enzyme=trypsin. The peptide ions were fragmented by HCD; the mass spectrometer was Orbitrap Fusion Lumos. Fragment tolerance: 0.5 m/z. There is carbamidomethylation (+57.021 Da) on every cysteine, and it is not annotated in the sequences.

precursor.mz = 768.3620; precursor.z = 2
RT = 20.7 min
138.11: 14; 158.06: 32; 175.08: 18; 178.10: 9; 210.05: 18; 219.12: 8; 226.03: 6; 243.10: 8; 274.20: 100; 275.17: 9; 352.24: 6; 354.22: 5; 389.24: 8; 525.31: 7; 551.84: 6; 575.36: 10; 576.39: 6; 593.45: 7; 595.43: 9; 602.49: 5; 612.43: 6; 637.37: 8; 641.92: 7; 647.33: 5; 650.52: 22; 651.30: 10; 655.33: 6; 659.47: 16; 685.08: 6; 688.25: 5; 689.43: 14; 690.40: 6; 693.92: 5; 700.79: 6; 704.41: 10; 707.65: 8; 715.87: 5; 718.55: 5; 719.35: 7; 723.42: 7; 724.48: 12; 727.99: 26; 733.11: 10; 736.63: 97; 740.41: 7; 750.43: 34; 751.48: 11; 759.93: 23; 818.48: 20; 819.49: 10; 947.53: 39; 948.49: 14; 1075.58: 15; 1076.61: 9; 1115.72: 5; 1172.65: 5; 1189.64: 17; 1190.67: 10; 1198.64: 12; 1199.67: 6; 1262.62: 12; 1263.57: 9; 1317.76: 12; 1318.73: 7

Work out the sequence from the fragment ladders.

Neutral mass 1534.709 Da (precursor m/z 768.3620, 2+).

From the C-terminus, the y series, with water plus one proton (19.018) as its origin:
y1 175.08: +156.06 = R
y2 274.20: +99.12 = V
y3 389.24: +115.04 = D
y(n) 575.36: +186.12 = a gap consistent with W, or A + D, or E + G, or S + V
y(n) 689.43: +114.07 = N
y(n) 818.48: +129.05 = E
y(n) 947.53: +129.05 = E
y(n) 1075.58: +128.05 = K/Q
y(n) 1189.64: +114.06 = N
y(n) 1317.76: +128.12 = K/Q
From the last y ion to the whole peptide (MH+): 217.96 = a gap consistent with A + F, or A + M(+15.99), or M + S

Beginning at a proton (1.007), read the b ions from the N-terminus:
b2 219.12: +218.11 = a gap consistent with A + F, or A + M(+15.99), or M + S
b(n) 718.55: +499.43 = an unassigned stretch
b(n) 1262.62: +544.07 = an unassigned stretch
MH+ - H2O - last b ion: 255.09 = a gap consistent with R + V

Reading, N- to C-terminus: (218.11 Da)(K/Q)N(K/Q)EEN(186.12 Da)DVR (unresolved stretches are given as masses).

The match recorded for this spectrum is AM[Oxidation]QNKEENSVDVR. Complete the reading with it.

AM[Oxidation] weighs 218.073, for the gap of 218.11.
SV weighs 186.100, for the gap of 186.12.
Total: 1534.705 Da calculated, 1534.709 Da from the precursor.

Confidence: very strong, 99%
Marked peaks:
175.08 → y1
274.20 → y2
389.24 → y3
575.36 → y5
689.43 → y6
818.48 → y7
947.53 → y8
1075.58 → y9
1189.64 → y10
595.43 → y10^2
1317.76 → y11
659.47 → y11^2
733.11 → y12^2
219.12 → b2
718.55 → b6
1262.62 → b11
158.06 → y1-17
1172.65 → y10-17
650.52 → y11-18^2
819.49 → y7 M+1
948.49 → y8 M+1
1076.61 → y9 M+1
1190.67 → y10 M+1
1263.57 → b11 M+1
1318.73 → y11 M+1